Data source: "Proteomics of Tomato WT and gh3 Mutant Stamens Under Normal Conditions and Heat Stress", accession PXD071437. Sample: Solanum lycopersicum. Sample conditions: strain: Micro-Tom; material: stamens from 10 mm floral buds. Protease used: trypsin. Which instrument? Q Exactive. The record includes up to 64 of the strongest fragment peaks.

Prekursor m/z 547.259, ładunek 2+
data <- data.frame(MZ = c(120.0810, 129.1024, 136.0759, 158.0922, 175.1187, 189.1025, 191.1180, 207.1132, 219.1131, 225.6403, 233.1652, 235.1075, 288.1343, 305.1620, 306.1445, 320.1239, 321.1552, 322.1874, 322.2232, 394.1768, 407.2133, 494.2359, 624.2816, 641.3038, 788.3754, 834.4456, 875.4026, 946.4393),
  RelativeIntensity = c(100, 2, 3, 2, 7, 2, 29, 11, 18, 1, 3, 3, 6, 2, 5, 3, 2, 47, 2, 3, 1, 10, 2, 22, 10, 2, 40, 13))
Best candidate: FASFFGDFR
Estimated probability: 99%
Modified residues: none | Formula: C54H68N12O13 | Explained intensity: 94% | Bond coverage: 7 of 8 | Source protein: Pectinesterase (LOC101261426, A0A3Q7H5H2) | Stretches of unproven order: G6-D7
Peak assignments: 175.1187 y1, 322.1874 y2, 494.2359 y4, 641.3038 y5, 321.1552 y5^2+, 788.3754 y6, 875.4026 y7, 946.4393 y8, 219.1131 b2, 306.1445 b3, 158.0922 y1-NH3, 305.1620 y2-NH3, 624.2816 y5-NH3, 288.1343 b3-H2O, 191.1180 a2, 207.1132 int(SF-CO), 235.1075 int(SF), 320.1239 int(FGD), 120.0810 immonium F